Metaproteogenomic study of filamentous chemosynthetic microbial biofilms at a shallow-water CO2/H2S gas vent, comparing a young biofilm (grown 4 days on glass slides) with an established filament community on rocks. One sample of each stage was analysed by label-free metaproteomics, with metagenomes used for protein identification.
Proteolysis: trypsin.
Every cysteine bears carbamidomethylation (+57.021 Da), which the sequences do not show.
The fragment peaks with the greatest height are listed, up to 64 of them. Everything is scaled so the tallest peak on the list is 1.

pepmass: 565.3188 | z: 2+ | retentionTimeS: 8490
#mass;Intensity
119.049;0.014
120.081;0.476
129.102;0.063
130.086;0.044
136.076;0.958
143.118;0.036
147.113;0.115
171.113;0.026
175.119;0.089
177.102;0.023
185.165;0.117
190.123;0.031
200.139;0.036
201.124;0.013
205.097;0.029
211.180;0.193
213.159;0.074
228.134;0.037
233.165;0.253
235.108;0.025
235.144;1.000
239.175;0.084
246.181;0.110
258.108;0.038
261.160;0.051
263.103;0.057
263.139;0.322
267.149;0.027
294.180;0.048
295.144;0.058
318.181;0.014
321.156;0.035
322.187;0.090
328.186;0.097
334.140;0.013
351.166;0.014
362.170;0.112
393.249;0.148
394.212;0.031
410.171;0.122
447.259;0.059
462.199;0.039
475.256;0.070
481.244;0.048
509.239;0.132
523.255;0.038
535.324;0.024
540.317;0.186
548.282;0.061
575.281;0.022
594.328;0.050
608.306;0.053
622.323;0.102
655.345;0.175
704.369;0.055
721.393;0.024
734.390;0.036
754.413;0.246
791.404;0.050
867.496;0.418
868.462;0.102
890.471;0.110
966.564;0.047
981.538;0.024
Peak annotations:
imm F 120.081
y(1)-H2O 129.102
y(1)-NH3 130.086
imm Y 136.076
y(1) 147.113
int VL-CO 185.165
int VL 213.159
int DF-CO 235.108
a(2) 235.144
y(2) 246.181
int DF 263.103
b(2) 263.139
int FF-CO 267.149
int FF 295.144
int LVD 328.186
int VDF 362.170
y(3) 393.249
int FFV 394.212
int DFF 410.171
int LVDF 475.256
int VDFF 509.239
y(4) 540.317
y(5) 655.345
y(6) 754.413
y(7) 867.496
y(8) 966.564
Candidate: YVLVDFFVK
P(correct): 99%
Calculated monoisotopic mass: 1128.6219 Da; Error: +1.0 ppm; Bond coverage: 8 of 8; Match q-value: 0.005